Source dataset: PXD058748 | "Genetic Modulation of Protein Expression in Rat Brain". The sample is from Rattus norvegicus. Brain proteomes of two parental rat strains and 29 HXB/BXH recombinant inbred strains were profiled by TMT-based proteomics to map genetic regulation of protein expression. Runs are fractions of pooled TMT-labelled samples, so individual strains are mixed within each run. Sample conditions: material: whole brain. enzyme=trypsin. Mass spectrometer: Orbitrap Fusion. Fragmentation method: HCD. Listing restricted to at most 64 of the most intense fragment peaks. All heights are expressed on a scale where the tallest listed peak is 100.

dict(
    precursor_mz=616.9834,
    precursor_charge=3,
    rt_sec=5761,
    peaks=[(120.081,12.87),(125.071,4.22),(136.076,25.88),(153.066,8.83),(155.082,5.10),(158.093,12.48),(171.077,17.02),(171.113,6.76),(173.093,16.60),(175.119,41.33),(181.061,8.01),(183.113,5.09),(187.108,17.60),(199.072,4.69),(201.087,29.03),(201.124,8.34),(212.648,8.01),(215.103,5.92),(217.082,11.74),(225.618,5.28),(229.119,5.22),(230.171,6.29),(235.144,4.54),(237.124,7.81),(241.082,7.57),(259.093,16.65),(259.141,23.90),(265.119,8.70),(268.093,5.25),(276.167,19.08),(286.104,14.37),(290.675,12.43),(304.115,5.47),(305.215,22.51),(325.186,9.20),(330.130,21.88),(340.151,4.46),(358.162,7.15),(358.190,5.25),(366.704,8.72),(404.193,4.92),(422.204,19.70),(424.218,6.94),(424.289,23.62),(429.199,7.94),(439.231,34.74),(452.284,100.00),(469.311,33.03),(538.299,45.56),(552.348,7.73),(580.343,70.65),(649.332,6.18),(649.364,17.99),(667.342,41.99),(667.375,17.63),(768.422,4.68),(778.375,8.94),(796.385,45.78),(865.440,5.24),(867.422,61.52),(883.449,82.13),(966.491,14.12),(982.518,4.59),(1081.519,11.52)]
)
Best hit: [TMTpro]-FQSTDVAEEVYTR (high)
Mods: a TMTpro tag on the N-terminus
Calculated monoisotopic mass: 1847.9226 Da
Mass error: +3.1 ppm
Species: Rattus norvegicus
Measured neutral mass: 1847.928 Da
Order not shown by the fragments: none
Fragment matches: 175.119 (y1); 276.167 (y2); 439.231 (y3); 538.299 (y4); 667.342 (y5); 796.385 (y6); 867.422 (y7); 966.491 (y8); 1081.519 (y9); 452.284 (b1); 580.343 (b2); 667.375 (b3); 768.422 (b4); 883.449 (b5); 982.518 (b6); 158.093 (y1-17); 259.141 (y2-17); 422.204 (y3-17); 649.332 (y5-18); 778.375 (y6-18); 649.364 (b3-18); 865.440 (b5-18); 424.289 (a1); 552.348 (a2); 171.113 (int VA); 173.093 (int AE-28); 187.108 (int DV-28); 199.072 (int TD-18); 201.087 (int AE); 201.124 (int EV-28); 215.103 (int DV); 217.082 (int TD); 229.119 (int EV); 237.124 (int YT-28); 241.082 (int EE-18); 259.093 (int EE); 265.119 (int YT); 286.104 (int STD-18); 304.115 (int STD); 330.130 (int AEE); 340.151 (int EEV-18); 358.162 (int EEV); 429.199 (int VAEE); 120.081 (F immonium); 136.076 (Y immonium); 305.215 (whole tag)